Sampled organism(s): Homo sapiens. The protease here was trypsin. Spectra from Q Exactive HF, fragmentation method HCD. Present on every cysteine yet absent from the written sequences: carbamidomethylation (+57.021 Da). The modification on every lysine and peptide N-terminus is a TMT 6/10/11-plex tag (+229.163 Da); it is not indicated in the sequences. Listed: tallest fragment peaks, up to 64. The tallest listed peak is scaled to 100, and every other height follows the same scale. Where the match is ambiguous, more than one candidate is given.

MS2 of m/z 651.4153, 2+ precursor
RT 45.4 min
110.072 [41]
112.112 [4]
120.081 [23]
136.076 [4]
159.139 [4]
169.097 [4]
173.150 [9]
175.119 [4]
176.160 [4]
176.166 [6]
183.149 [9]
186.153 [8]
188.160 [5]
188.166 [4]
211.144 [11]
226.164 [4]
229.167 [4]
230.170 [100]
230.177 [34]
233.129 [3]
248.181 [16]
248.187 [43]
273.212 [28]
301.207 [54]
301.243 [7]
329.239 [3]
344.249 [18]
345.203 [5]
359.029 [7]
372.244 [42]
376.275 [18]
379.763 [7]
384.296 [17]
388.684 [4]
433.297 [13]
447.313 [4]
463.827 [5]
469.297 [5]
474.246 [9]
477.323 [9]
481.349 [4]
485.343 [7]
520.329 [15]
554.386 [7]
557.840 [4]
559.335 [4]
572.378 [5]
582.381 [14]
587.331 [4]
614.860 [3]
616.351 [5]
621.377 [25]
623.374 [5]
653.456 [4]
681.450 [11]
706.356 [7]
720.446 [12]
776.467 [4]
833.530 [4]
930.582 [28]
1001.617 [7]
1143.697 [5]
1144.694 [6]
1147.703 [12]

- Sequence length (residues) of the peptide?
  Number of residues: 9.

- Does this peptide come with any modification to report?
  No, there is none to report.

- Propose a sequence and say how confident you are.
  AAPLVTSGK - very strong

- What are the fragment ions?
  230.170 intact tag, 273.212 a1, 301.207 b1, 344.249 a2, 372.244 b2, 376.275 y1, 433.297 y2, 469.297 b3, 520.329 y3, 554.386 a4, 582.381 b4, 621.377 y4, 653.456 a5, 681.450 b5, 720.446 y5, 833.530 y6, 930.582 y7, 1001.617 y8

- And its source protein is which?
  Ubiquitin-associated protein 2 (UBAP2, Q5T6F2), residues 784 to 792.

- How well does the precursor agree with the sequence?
  From the calculated m/z, 651.4133, an error of +3.1 ppm follows.